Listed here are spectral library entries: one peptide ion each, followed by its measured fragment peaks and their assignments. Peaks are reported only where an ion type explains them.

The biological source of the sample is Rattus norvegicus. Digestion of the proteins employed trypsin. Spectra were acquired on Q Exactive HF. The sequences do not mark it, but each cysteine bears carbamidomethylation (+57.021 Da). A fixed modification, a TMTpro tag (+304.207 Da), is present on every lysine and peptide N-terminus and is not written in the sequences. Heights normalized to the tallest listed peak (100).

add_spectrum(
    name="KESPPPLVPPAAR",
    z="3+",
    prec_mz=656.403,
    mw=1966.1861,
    msms=[(175.119, 16, "y1"), (305.214, 15, "whole tag"), (494.272, 20, "y5-NH3"), (511.298, 63, "y5"), (820.504, 45, "y8"), (866.559, 21, "b2"), (917.557, 61, "y9"), (925.597, 14, "a3"), (953.591, 54, "b3"), (1014.610, 69, "y10"), (1050.645, 10, "b4"), (1101.644, 27, "y11"), (1230.686, 21, "y12"), (1357.834, 20, "b7"), (1456.902, 12, "b8"), (1967.201, 100, "parent")]
)
ID confidence: 99%

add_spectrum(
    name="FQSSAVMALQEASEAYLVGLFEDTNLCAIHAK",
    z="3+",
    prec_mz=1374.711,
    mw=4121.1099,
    msms=[(258.108, 7, "internal QE"), (288.119, 4, "internal EAS"), (329.146, 5, "internal QEA"), (442.230, 4, "internal ALQE"), (451.320, 13, "y1"), (452.283, 6, "b1"), (522.357, 18, "y2"), (580.342, 7, "b2"), (659.416, 45, "y3"), (667.374, 6, "b3"), (754.406, 8, "b4"), (772.500, 12, "y4"), (807.432, 7, "b5-H2O"), (825.443, 31, "b5"), (843.537, 11, "y5"), (924.511, 74, "b6"), (1003.568, 18, "y6"), (1055.552, 60, "b7"), (1116.653, 8, "y7"), (1126.589, 100, "b8"), (1230.696, 8, "y8"), (1239.673, 76, "b9"), (1331.744, 15, "y9"), (1367.731, 21, "b10"), (1446.770, 12, "y10"), (1496.774, 59, "b11"), (1567.811, 30, "b12"), (1575.813, 14, "y11"), (1636.832, 5, "b13-H2O"), (1654.842, 9, "b13"), (1722.881, 21, "y12"), (1765.874, 8, "b14-H2O"), (1783.887, 4, "b14"), (1835.959, 5, "y13"), (1854.923, 12, "b15"), (1874.968, 5, "y14-H2O"), (1892.986, 35, "y14"), (1992.056, 15, "y15"), (2105.140, 7, "y16"), (4122.109, 5, "parent")]
)
ID confidence: 99%

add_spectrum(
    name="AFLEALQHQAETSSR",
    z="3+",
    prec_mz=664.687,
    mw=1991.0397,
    msms=[(110.071, 58, "immonium H"), (120.081, 5, "immonium F"), (175.119, 10, "y1"), (266.125, 12, "internal QH"), (376.252, 15, "b1"), (450.230, 18, "y4"), (513.241, 6, "y9-H2O++"), (523.320, 37, "b2"), (579.273, 13, "y5"), (636.404, 45, "b3"), (650.310, 60, "y6"), (737.452, 5, "a4"), (760.359, 10, "y7-H2O"), (761.342, 17, "y7-NH3"), (765.446, 85, "b4"), (778.369, 73, "y7"), (808.489, 5, "a5"), (836.483, 89, "b5"), (898.400, 5, "y8-NH3"), (915.427, 100, "y8"), (949.568, 35, "b6"), (1026.461, 25, "y9-NH3"), (1043.486, 37, "y9"), (1077.626, 25, "b7"), (1156.570, 15, "y10"), (1214.687, 7, "b8"), (1227.608, 19, "y11"), (1342.744, 7, "b9"), (1356.651, 15, "y12"), (1469.734, 9, "y13"), (1616.803, 9, "y14"), (1992.046, 24, "parent")]
)
ID confidence: 99%

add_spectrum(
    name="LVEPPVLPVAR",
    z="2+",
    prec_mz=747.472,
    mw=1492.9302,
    msms=[(169.134, 3, "internal PV-CO"), (175.119, 8, "y1"), (197.128, 2, "internal PV"), (229.130, 2, "y2-NH3"), (294.181, 3, "internal PPV"), (305.214, 7, "whole tag"), (390.304, 7, "a1"), (407.265, 5, "internal PPVL"), (418.298, 19, "b1"), (425.251, 5, "y4-NH3"), (442.277, 6, "y4"), (489.372, 2, "a2"), (517.367, 11, "b2"), (555.361, 2, "y5"), (618.414, 3, "a3"), (646.409, 27, "b3"), (743.462, 5, "b4"), (751.483, 5, "y7"), (831.508, 9, "y8-NH3"), (848.535, 85, "y8"), (939.583, 6, "b6"), (977.578, 12, "y9"), (1052.667, 6, "b7"), (1076.646, 19, "y10"), (1493.937, 100, "parent")]
)
ID confidence: 99%